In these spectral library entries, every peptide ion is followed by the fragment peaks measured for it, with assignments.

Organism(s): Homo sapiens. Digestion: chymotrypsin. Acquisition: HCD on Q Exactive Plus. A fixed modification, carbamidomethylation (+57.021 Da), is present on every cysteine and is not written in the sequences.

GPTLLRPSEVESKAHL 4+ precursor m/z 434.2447
productMz = 101.071 ab = 6
productMz = 102.055 ab = 19 annotation = E immonium
productMz = 110.072 ab = 21 annotation = H immonium
productMz = 115.087 ab = 4
productMz = 120.081 ab = 26
productMz = 127.087 ab = 100 annotation = a2+
productMz = 129.102 ab = 30
productMz = 132.102 ab = 21 annotation = y1+
productMz = 136.076 ab = 15
productMz = 155.081 ab = 47 annotation = b2+
productMz = 156.077 ab = 7
productMz = 166.087 ab = 7
productMz = 169.061 ab = 5
productMz = 169.133 ab = 11
productMz = 171.113 ab = 8 annotation = internal-PT-CO
productMz = 173.128 ab = 10
productMz = 181.097 ab = 4 annotation = internal-PT-H2O
productMz = 182.081 ab = 4
productMz = 187.108 ab = 5
productMz = 187.144 ab = 88 annotation = internal-TL-CO
productMz = 197.129 ab = 9 annotation = internal-TL-H2O
productMz = 199.109 ab = 5 annotation = internal-PT
productMz = 199.181 ab = 5
productMz = 200.140 ab = 4 annotation = internal-KA
productMz = 201.124 ab = 6 annotation = internal-EV-CO
productMz = 209.104 ab = 12 annotation = internal-AH
productMz = 210.025 ab = 11
productMz = 210.124 ab = 6
productMz = 210.951 ab = 4
productMz = 215.139 ab = 20 annotation = internal-TL
productMz = 229.119 ab = 4 annotation = internal-EV
productMz = 229.155 ab = 5
productMz = 238.119 ab = 5 annotation = b3-H2O+
productMz = 251.151 ab = 6 annotation = y2-H2O+
productMz = 253.167 ab = 6
productMz = 256.129 ab = 12 annotation = b3+
productMz = 269.161 ab = 38 annotation = y2+
productMz = 270.193 ab = 5 annotation = internal-LR
productMz = 278.167 ab = 34 annotation = y5++
productMz = 292.163 ab = 4
productMz = 333.681 ab = 10 annotation = y6-H2O++
productMz = 340.198 ab = 20 annotation = y3+
productMz = 392.223 ab = 8 annotation = y7++
productMz = 396.235 ab = 5
productMz = 418.226 ab = 6 annotation = y11+++
productMz = 419.988 ab = 19 annotation = y15++++
productMz = 420.237 ab = 8 annotation = y15++++ M+1
productMz = 424.230 ab = 11 annotation = internal-SKAH
productMz = 447.755 ab = 5
productMz = 450.253 ab = 4
productMz = 455.922 ab = 21 annotation = y12+++
productMz = 468.292 ab = 5 annotation = y4+
productMz = 476.269 ab = 5 annotation = b9++
productMz = 484.325 ab = 5 annotation = internal-TLLR
productMz = 493.614 ab = 30 annotation = y13+++
productMz = 507.268 ab = 4
productMz = 515.949 ab = 8
productMz = 521.291 ab = 6
productMz = 527.300 ab = 19 annotation = y14+++
productMz = 530.628 ab = 10
productMz = 535.263 ab = 5
productMz = 537.307 ab = 5
productMz = 540.294 ab = 4
productMz = 548.785 ab = 6 annotation = y10++
productMz = 549.633 ab = 4
productMz = 553.274 ab = 9
productMz = 555.324 ab = 43 annotation = y5+
productMz = 561.290 ab = 4
productMz = 583.320 ab = 18
productMz = 599.388 ab = 8
productMz = 603.835 ab = 14
productMz = 607.318 ab = 5
productMz = 608.826 ab = 4
productMz = 609.331 ab = 4
productMz = 617.832 ab = 23 annotation = y11-H2O++
productMz = 626.836 ab = 15 annotation = y11++
productMz = 660.378 ab = 9
productMz = 665.367 ab = 4
productMz = 666.358 ab = 13 annotation = y6-H2O+
productMz = 668.408 ab = 5
productMz = 674.373 ab = 23 annotation = y12-H2O++
productMz = 682.387 ab = 6
productMz = 683.378 ab = 68 annotation = y12++
productMz = 684.373 ab = 38 annotation = y6+
productMz = 696.403 ab = 18
productMz = 710.895 ab = 6
productMz = 724.898 ab = 8 annotation = b14-NH3++
productMz = 739.918 ab = 13 annotation = y13++
productMz = 769.456 ab = 5
productMz = 779.434 ab = 6
productMz = 783.436 ab = 8 annotation = y7+
productMz = 795.459 ab = 5
productMz = 797.451 ab = 32
productMz = 807.431 ab = 5
productMz = 811.433 ab = 7
productMz = 896.516 ab = 8
productMz = 924.510 ab = 5
productMz = 933.510 ab = 4 annotation = b9-H2O+
productMz = 951.518 ab = 4 annotation = b9+
productMz = 1097.579 ab = 6
How sure: secure, 99%

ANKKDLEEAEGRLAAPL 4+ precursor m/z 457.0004
productMz = 101.071 ab = 6
productMz = 102.055 ab = 17 annotation = E immonium
productMz = 110.071 ab = 6
productMz = 120.081 ab = 22
productMz = 129.066 ab = 9
productMz = 129.102 ab = 41
productMz = 132.102 ab = 18 annotation = y1+
productMz = 133.060 ab = 3
productMz = 136.076 ab = 8
productMz = 156.077 ab = 3
productMz = 157.097 ab = 33
productMz = 159.091 ab = 4
productMz = 166.086 ab = 8
productMz = 169.061 ab = 4 annotation = b2-NH3+
productMz = 182.081 ab = 4
productMz = 183.148 ab = 5
productMz = 185.164 ab = 5
productMz = 186.087 ab = 5 annotation = b2+
productMz = 187.071 ab = 10
productMz = 188.071 ab = 5
productMz = 197.128 ab = 4
productMz = 199.180 ab = 15
productMz = 201.123 ab = 6
productMz = 213.158 ab = 4
productMz = 215.139 ab = 6
productMz = 226.154 ab = 17
productMz = 229.154 ab = 27 annotation = y2+
productMz = 243.134 ab = 7
productMz = 245.186 ab = 9
productMz = 258.144 ab = 5
productMz = 258.169 ab = 6
productMz = 263.139 ab = 4
productMz = 271.622 ab = 5
productMz = 280.135 ab = 4
productMz = 285.134 ab = 6
productMz = 286.140 ab = 45
productMz = 288.202 ab = 4
productMz = 300.155 ab = 17
productMz = 303.177 ab = 5
productMz = 311.158 ab = 3
productMz = 325.222 ab = 9
productMz = 335.650 ab = 6
productMz = 340.186 ab = 5
productMz = 359.240 ab = 3
productMz = 360.193 ab = 9
productMz = 371.231 ab = 12 annotation = y4+
productMz = 385.209 ab = 3
productMz = 386.222 ab = 4
productMz = 399.224 ab = 26
productMz = 400.218 ab = 9 annotation = b7++
productMz = 402.244 ab = 3
productMz = 416.261 ab = 100
productMz = 441.291 ab = 4
productMz = 447.896 ab = 16 annotation = b12+++
productMz = 448.224 ab = 4
productMz = 448.279 ab = 4
productMz = 450.910 ab = 5
productMz = 453.270 ab = 4
productMz = 464.738 ab = 6 annotation = b8++
productMz = 465.248 ab = 4
productMz = 469.288 ab = 4
productMz = 470.293 ab = 7
productMz = 471.194 ab = 5
productMz = 476.258 ab = 5
productMz = 485.588 ab = 14 annotation = b13+++
productMz = 497.270 ab = 7
productMz = 498.290 ab = 4
productMz = 499.938 ab = 7
productMz = 500.264 ab = 7 annotation = b9++
productMz = 500.608 ab = 3
productMz = 500.758 ab = 3
productMz = 503.267 ab = 13
productMz = 503.595 ab = 4
productMz = 509.270 ab = 51 annotation = b14+++
productMz = 515.330 ab = 85
productMz = 526.945 ab = 7
productMz = 527.285 ab = 8
productMz = 532.948 ab = 36 annotation = b15+++
productMz = 542.236 ab = 18
productMz = 559.261 ab = 11
productMz = 562.265 ab = 4
productMz = 562.766 ab = 5
productMz = 570.327 ab = 4
productMz = 598.330 ab = 19
productMz = 628.413 ab = 52
productMz = 669.369 ab = 12
productMz = 670.291 ab = 58
productMz = 671.350 ab = 6
productMz = 683.385 ab = 4
productMz = 687.293 ab = 13
productMz = 713.882 ab = 3
productMz = 727.881 ab = 10 annotation = b13++
productMz = 749.396 ab = 7
productMz = 755.377 ab = 5
productMz = 757.456 ab = 25
productMz = 763.401 ab = 34 annotation = b14++
productMz = 783.377 ab = 12
productMz = 798.404 ab = 8
productMz = 800.379 ab = 4
productMz = 814.476 ab = 68
How sure: secure, 99%

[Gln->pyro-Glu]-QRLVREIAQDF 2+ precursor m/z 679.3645
productMz = 101.071 ab = 3 annotation = Q immonium
productMz = 120.081 ab = 6 annotation = F immonium
productMz = 129.101 ab = 1
productMz = 166.086 ab = 10 annotation = y1+
productMz = 200.103 ab = 5 annotation = internal-AQ
productMz = 227.065 ab = 1
productMz = 229.153 ab = 1
productMz = 235.107 ab = 1
productMz = 240.146 ab = 3 annotation = a2+
productMz = 244.092 ab = 4 annotation = internal-QD
productMz = 263.103 ab = 2 annotation = y2-H2O+
productMz = 268.140 ab = 13 annotation = b2+
productMz = 281.113 ab = 8 annotation = y2+
productMz = 298.103 ab = 2
productMz = 315.129 ab = 3 annotation = internal-AQD
productMz = 364.198 ab = 2 annotation = b3-NH3+
productMz = 369.224 ab = 3
productMz = 374.710 ab = 2 annotation = b6-NH3++
productMz = 381.225 ab = 1 annotation = b3+
productMz = 383.222 ab = 5 annotation = b6++
productMz = 391.162 ab = 2 annotation = y3-H2O+
productMz = 392.144 ab = 1 annotation = y3-NH3+
productMz = 409.171 ab = 2 annotation = y3+
productMz = 417.254 ab = 1
productMz = 425.765 ab = 1
productMz = 431.250 ab = 1 annotation = b7-NH3++
productMz = 439.763 ab = 4 annotation = b7++
productMz = 461.283 ab = 1
productMz = 463.181 ab = 2 annotation = y4-NH3+
productMz = 466.767 ab = 1 annotation = b8-NH3++
productMz = 475.284 ab = 3 annotation = b8++
productMz = 480.206 ab = 2 annotation = y4+
productMz = 480.291 ab = 2 annotation = b4+
productMz = 525.315 ab = 3
productMz = 539.312 ab = 9 annotation = b9++
productMz = 547.825 ab = 2
productMz = 548.318 ab = 8
productMz = 560.833 ab = 6
productMz = 588.316 ab = 1 annotation = b10-NH3++
productMz = 594.375 ab = 2
productMz = 596.825 ab = 100 annotation = b10++
productMz = 597.820 ab = 1
productMz = 605.830 ab = 79
productMz = 619.368 ab = 2 annotation = b5-NH3+
productMz = 636.394 ab = 2 annotation = b5+
productMz = 658.851 ab = 1
productMz = 661.500 ab = 3
productMz = 670.359 ab = 5 annotation = precursor-H2O++
productMz = 670.856 ab = 5 annotation = precursor-NH3++
productMz = 748.410 ab = 10 annotation = b6-NH3+
productMz = 765.439 ab = 1 annotation = b6+
productMz = 833.501 ab = 2
productMz = 861.496 ab = 13 annotation = b7-NH3+
productMz = 878.447 ab = 1
productMz = 904.536 ab = 2
productMz = 925.512 ab = 1
productMz = 932.530 ab = 13 annotation = b8-NH3+
productMz = 949.553 ab = 1 annotation = b8+
productMz = 977.505 ab = 2 annotation = y8+
productMz = 1032.592 ab = 1
productMz = 1060.591 ab = 7 annotation = b9-NH3+
productMz = 1061.581 ab = 2
productMz = 1090.589 ab = 9 annotation = y9+
productMz = 1175.618 ab = 4 annotation = b10-NH3+
How sure: secure, 99%

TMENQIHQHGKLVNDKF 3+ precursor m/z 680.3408
productMz = 100.497 ab = 3
productMz = 101.071 ab = 8 annotation = Q immonium
productMz = 102.055 ab = 3 annotation = E immonium
productMz = 104.053 ab = 7 annotation = M immonium
productMz = 110.071 ab = 11 annotation = H immonium
productMz = 113.071 ab = 3
productMz = 120.081 ab = 12 annotation = F immonium
productMz = 129.102 ab = 42
productMz = 136.075 ab = 5
productMz = 157.097 ab = 89
productMz = 166.086 ab = 7 annotation = y1+
productMz = 178.053 ab = 6
productMz = 185.092 ab = 3
productMz = 205.100 ab = 100 annotation = a2+
productMz = 210.025 ab = 7
productMz = 226.082 ab = 5
productMz = 226.117 ab = 5
productMz = 233.095 ab = 33 annotation = b2+
productMz = 243.109 ab = 5 annotation = internal-NQ
productMz = 244.129 ab = 6 annotation = internal-DK
productMz = 251.149 ab = 3 annotation = internal-IH
productMz = 261.091 ab = 4 annotation = internal-ME
productMz = 266.125 ab = 7 annotation = internal-HQ
productMz = 294.180 ab = 16 annotation = y2+
productMz = 354.141 ab = 4 annotation = internal-ENQ-H2O
productMz = 358.172 ab = 5 annotation = internal-NDK
productMz = 362.138 ab = 7 annotation = b3+
productMz = 372.150 ab = 6 annotation = internal-ENQ
productMz = 409.206 ab = 3 annotation = y3+
productMz = 523.250 ab = 10 annotation = y4+
productMz = 529.290 ab = 3 annotation = y9++
productMz = 538.318 ab = 4
productMz = 579.309 ab = 7
productMz = 584.312 ab = 5 annotation = y10-H2O++
productMz = 584.810 ab = 5 annotation = y10-NH3++
productMz = 585.300 ab = 3
productMz = 591.633 ab = 3
productMz = 596.974 ab = 3
productMz = 597.314 ab = 5
productMz = 597.634 ab = 3
productMz = 602.977 ab = 4 annotation = y15+++
productMz = 604.241 ab = 4 annotation = b5+
productMz = 618.308 ab = 4
productMz = 621.310 ab = 3
productMz = 622.311 ab = 8 annotation = y5+
productMz = 625.316 ab = 5
productMz = 627.340 ab = 4
productMz = 631.319 ab = 3
productMz = 635.849 ab = 5
productMz = 636.359 ab = 5
productMz = 644.432 ab = 6
productMz = 646.658 ab = 6 annotation = y16+++
productMz = 646.993 ab = 9 annotation = y16+++ M+1
productMz = 653.334 ab = 3 annotation = y11-NH3++
productMz = 661.852 ab = 16 annotation = y11++
productMz = 671.366 ab = 5
productMz = 674.337 ab = 7 annotation = precursor-H2O+++
productMz = 691.364 ab = 3
productMz = 699.864 ab = 3
productMz = 718.396 ab = 9 annotation = y12++
productMz = 735.402 ab = 5 annotation = y6+
productMz = 739.865 ab = 3
productMz = 748.374 ab = 6
productMz = 750.353 ab = 4
productMz = 755.434 ab = 4
productMz = 756.907 ab = 11
productMz = 757.393 ab = 10
productMz = 757.881 ab = 6
productMz = 758.367 ab = 4
productMz = 764.397 ab = 3
productMz = 773.911 ab = 3 annotation = y13-NH3++
productMz = 774.403 ab = 3
productMz = 782.420 ab = 3 annotation = y13++
productMz = 782.922 ab = 5 annotation = y13++ M+1
productMz = 812.420 ab = 6
productMz = 812.914 ab = 10
productMz = 821.424 ab = 24
productMz = 822.900 ab = 3
productMz = 830.435 ab = 5 annotation = y14-H2O++
productMz = 830.934 ab = 7 annotation = y14-NH3++
productMz = 839.443 ab = 19 annotation = y14++
productMz = 854.375 ab = 3 annotation = b7+
productMz = 864.903 ab = 3 annotation = b15-NH3++
productMz = 873.427 ab = 6 annotation = b15++
productMz = 886.460 ab = 5
productMz = 887.430 ab = 4
productMz = 892.506 ab = 5
productMz = 894.960 ab = 16 annotation = y15-H2O++
productMz = 895.454 ab = 25 annotation = y15-NH3++
productMz = 903.964 ab = 39 annotation = y15++
productMz = 920.519 ab = 6 annotation = y8+
productMz = 969.481 ab = 6 annotation = y16++
productMz = 1057.571 ab = 8 annotation = y9+
productMz = 1072.515 ab = 3
productMz = 1167.586 ab = 3
productMz = 1168.613 ab = 5 annotation = y10-NH3+
productMz = 1185.615 ab = 4
productMz = 1284.683 ab = 5
productMz = 1285.659 ab = 3
productMz = 1322.694 ab = 5 annotation = y11+
How sure: secure, 99%

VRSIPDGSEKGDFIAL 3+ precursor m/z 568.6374
productMz = 102.055 ab = 3 annotation = E immonium
productMz = 104.053 ab = 3
productMz = 110.071 ab = 4
productMz = 120.081 ab = 37 annotation = b2-NH3++
productMz = 129.102 ab = 20
productMz = 132.102 ab = 100 annotation = y1+
productMz = 136.076 ab = 2
productMz = 155.118 ab = 2
productMz = 157.134 ab = 16
productMz = 166.086 ab = 6
productMz = 185.129 ab = 5 annotation = y2-H2O+
productMz = 197.165 ab = 2
productMz = 203.139 ab = 68 annotation = y2+
productMz = 233.165 ab = 12 annotation = internal-FI-CO
productMz = 235.108 ab = 2 annotation = internal-DF-CO
productMz = 239.150 ab = 6 annotation = b2-NH3+
productMz = 240.134 ab = 3
productMz = 256.177 ab = 4 annotation = b2+
productMz = 261.160 ab = 3 annotation = internal-FI
productMz = 263.103 ab = 2 annotation = internal-DF
productMz = 302.150 ab = 2
productMz = 320.124 ab = 10 annotation = internal-GDF
productMz = 343.208 ab = 10 annotation = b3+
productMz = 387.204 ab = 2
productMz = 405.218 ab = 2
productMz = 426.284 ab = 2
productMz = 428.298 ab = 14
productMz = 430.206 ab = 3
productMz = 433.208 ab = 3 annotation = internal-GDFI
productMz = 438.283 ab = 3 annotation = b4-H2O+
productMz = 448.219 ab = 6 annotation = internal-KGDF
productMz = 456.241 ab = 4
productMz = 456.300 ab = 60
productMz = 457.295 ab = 16
productMz = 519.258 ab = 3
productMz = 533.308 ab = 2
productMz = 535.287 ab = 2 annotation = b10++
productMz = 550.422 ab = 8
productMz = 553.343 ab = 3 annotation = b5+
productMz = 554.790 ab = 5 annotation = b11-H2O++
productMz = 561.303 ab = 8
productMz = 563.795 ab = 5 annotation = b11++
productMz = 570.796 ab = 2
productMz = 599.811 ab = 2
productMz = 600.322 ab = 2
productMz = 608.819 ab = 3
productMz = 612.303 ab = 5 annotation = b12-H2O++
productMz = 614.275 ab = 3 annotation = internal-PDGSEK
productMz = 621.310 ab = 39 annotation = b12++
productMz = 621.412 ab = 2
productMz = 632.339 ab = 2
productMz = 655.342 ab = 6
productMz = 656.829 ab = 5
productMz = 668.373 ab = 25 annotation = b6+
productMz = 671.843 ab = 5
productMz = 672.340 ab = 6 annotation = y13-H2O++
productMz = 677.846 ab = 6
productMz = 680.846 ab = 20
productMz = 685.839 ab = 7 annotation = b13-H2O++
productMz = 690.862 ab = 5
productMz = 694.844 ab = 34 annotation = b13++
productMz = 694.966 ab = 2
productMz = 707.856 ab = 4
productMz = 716.366 ab = 6
productMz = 721.325 ab = 4
productMz = 722.316 ab = 2
productMz = 722.851 ab = 3
productMz = 725.395 ab = 6 annotation = b7+
productMz = 728.382 ab = 7
productMz = 730.363 ab = 5
productMz = 731.850 ab = 3
productMz = 737.387 ab = 42
productMz = 742.378 ab = 2 annotation = b14-H2O++
productMz = 751.385 ab = 12 annotation = b14++
productMz = 764.390 ab = 3
productMz = 764.891 ab = 4
productMz = 768.316 ab = 2
productMz = 772.906 ab = 8
productMz = 777.888 ab = 3
productMz = 784.432 ab = 2 annotation = a8+
productMz = 786.899 ab = 3 annotation = b15++
productMz = 812.427 ab = 10 annotation = b8+
productMz = 859.395 ab = 3
productMz = 913.476 ab = 7 annotation = a9+
productMz = 915.376 ab = 4
productMz = 933.393 ab = 20
productMz = 940.473 ab = 2
productMz = 941.468 ab = 33 annotation = b9+
productMz = 958.495 ab = 18
productMz = 1004.421 ab = 2
productMz = 1018.482 ab = 2
productMz = 1028.457 ab = 2
productMz = 1046.475 ab = 11
productMz = 1069.563 ab = 9 annotation = b10+
productMz = 1117.510 ab = 3
productMz = 1126.570 ab = 2
productMz = 1140.595 ab = 3
productMz = 1223.597 ab = 4 annotation = b12-H2O+
productMz = 1241.604 ab = 6 annotation = b12+
productMz = 1312.632 ab = 3
How sure: secure, 99%

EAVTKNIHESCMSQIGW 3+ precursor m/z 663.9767
productMz = 101.071 ab = 13 annotation = Q immonium
productMz = 102.055 ab = 7 annotation = a1+
productMz = 104.053 ab = 6 annotation = M immonium
productMz = 110.072 ab = 10 annotation = H immonium
productMz = 120.081 ab = 13
productMz = 129.055 ab = 4
productMz = 129.102 ab = 87
productMz = 130.065 ab = 8
productMz = 132.081 ab = 13
productMz = 132.102 ab = 7
productMz = 135.081 ab = 10
productMz = 136.076 ab = 8
productMz = 143.118 ab = 13
productMz = 146.060 ab = 9
productMz = 155.082 ab = 4
productMz = 159.092 ab = 28 annotation = W immonium
productMz = 165.075 ab = 5
productMz = 166.087 ab = 8
productMz = 171.113 ab = 9
productMz = 173.092 ab = 10 annotation = a2+
productMz = 173.129 ab = 8
productMz = 182.081 ab = 4
productMz = 183.076 ab = 5 annotation = b2-H2O+
productMz = 183.112 ab = 4
productMz = 187.087 ab = 5 annotation = y1-H2O+
productMz = 188.071 ab = 100
productMz = 189.088 ab = 4
productMz = 201.087 ab = 24 annotation = b2+
productMz = 201.123 ab = 12
productMz = 205.097 ab = 67 annotation = y1+
productMz = 210.025 ab = 6
productMz = 216.097 ab = 6
productMz = 216.114 ab = 19
productMz = 217.082 ab = 5
productMz = 228.170 ab = 7
productMz = 229.118 ab = 7
productMz = 229.155 ab = 9
productMz = 230.150 ab = 5
productMz = 240.134 ab = 4
productMz = 242.150 ab = 4
productMz = 244.109 ab = 15 annotation = y2-H2O+
productMz = 245.185 ab = 4
productMz = 254.150 ab = 5
productMz = 262.119 ab = 90 annotation = y2+
productMz = 282.145 ab = 5 annotation = b3-H2O+
productMz = 300.154 ab = 8 annotation = b3+
productMz = 323.194 ab = 18
productMz = 327.202 ab = 4
productMz = 365.187 ab = 4
productMz = 375.203 ab = 7 annotation = y3+
productMz = 383.191 ab = 6 annotation = b4-H2O+
productMz = 453.344 ab = 5
productMz = 555.281 ab = 4 annotation = b10++
productMz = 562.277 ab = 9
productMz = 564.314 ab = 4
productMz = 587.349 ab = 4
productMz = 621.304 ab = 5
productMz = 626.316 ab = 16 annotation = b6-NH3+
productMz = 626.802 ab = 6
productMz = 635.300 ab = 19 annotation = b11++
productMz = 639.571 ab = 21
productMz = 639.818 ab = 12
productMz = 642.662 ab = 4
productMz = 645.379 ab = 6
productMz = 655.308 ab = 6
productMz = 682.874 ab = 5
productMz = 691.821 ab = 5 annotation = b12-H2O++
productMz = 700.814 ab = 7 annotation = b12++
productMz = 722.404 ab = 4
productMz = 726.321 ab = 4
productMz = 730.841 ab = 4
productMz = 732.364 ab = 6
productMz = 733.389 ab = 9
productMz = 735.327 ab = 21 annotation = b13-H2O++
productMz = 740.407 ab = 6
productMz = 743.843 ab = 14
productMz = 752.844 ab = 18
productMz = 753.019 ab = 10
productMz = 756.413 ab = 4 annotation = b7+
productMz = 779.440 ab = 4
productMz = 790.359 ab = 4
productMz = 790.846 ab = 5
productMz = 794.364 ab = 5
productMz = 797.906 ab = 10
productMz = 799.354 ab = 17 annotation = b14-H2O++
productMz = 808.363 ab = 23 annotation = b14++
productMz = 809.720 ab = 5
productMz = 845.925 ab = 7
productMz = 862.435 ab = 11
productMz = 881.444 ab = 10
productMz = 893.488 ab = 5 annotation = b8+
productMz = 912.957 ab = 12
productMz = 938.965 ab = 4
productMz = 963.485 ab = 13
productMz = 1020.998 ab = 14
productMz = 1022.526 ab = 5 annotation = b9+
productMz = 1064.554 ab = 5
productMz = 1082.558 ab = 6
productMz = 1085.521 ab = 6
productMz = 1129.034 ab = 13
How sure: secure, 99%